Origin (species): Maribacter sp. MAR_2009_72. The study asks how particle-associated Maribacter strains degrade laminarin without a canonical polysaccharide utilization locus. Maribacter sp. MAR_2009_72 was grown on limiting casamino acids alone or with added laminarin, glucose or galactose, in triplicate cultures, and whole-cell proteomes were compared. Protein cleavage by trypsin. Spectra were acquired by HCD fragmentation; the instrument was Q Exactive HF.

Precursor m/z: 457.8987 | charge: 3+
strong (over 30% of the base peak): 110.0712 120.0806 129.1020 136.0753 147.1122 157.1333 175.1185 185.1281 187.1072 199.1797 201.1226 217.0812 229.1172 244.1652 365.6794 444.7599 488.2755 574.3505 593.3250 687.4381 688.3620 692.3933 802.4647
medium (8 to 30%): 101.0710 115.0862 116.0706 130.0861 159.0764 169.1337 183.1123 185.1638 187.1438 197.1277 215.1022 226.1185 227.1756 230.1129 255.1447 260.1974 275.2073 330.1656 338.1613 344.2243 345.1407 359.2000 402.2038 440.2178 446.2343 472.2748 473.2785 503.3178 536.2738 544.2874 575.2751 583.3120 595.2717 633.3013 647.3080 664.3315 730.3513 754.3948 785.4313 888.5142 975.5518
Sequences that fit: {"KSEYSIQLM[Oxidation]EK": 0.90}
Modified residues: oxidation on M9; Formula: C59H98N14O21S; Theoretical neutral mass: 1370.6752 Da; Precursor error: -0.7 ppm; Matched intensity: 15%; Bond coverage: 4 of 10; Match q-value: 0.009
Peaks accounted for: 101.0710 [Imm-Q], 129.1020 [y(1)-H2O], 130.0861 [y(1)-NH3], 136.0753 [Imm-Y], 147.1122 [y(1)], 472.2748 [y(4)-CH4SO], 536.2738 [y(4)], 595.2717 [b(5)], 647.3080 [y(5)-NH3], 664.3315 [y(5)]
Likely also present: DVLASPVVSGSSKK [z=3] - 215.1022 [b(2)], 275.2073 [y(2)], 583.3120 [b(6)], 593.3250 [y(6)], 692.3933 [y(7)], 888.5142 [y(9)], 975.5518 [y(10)]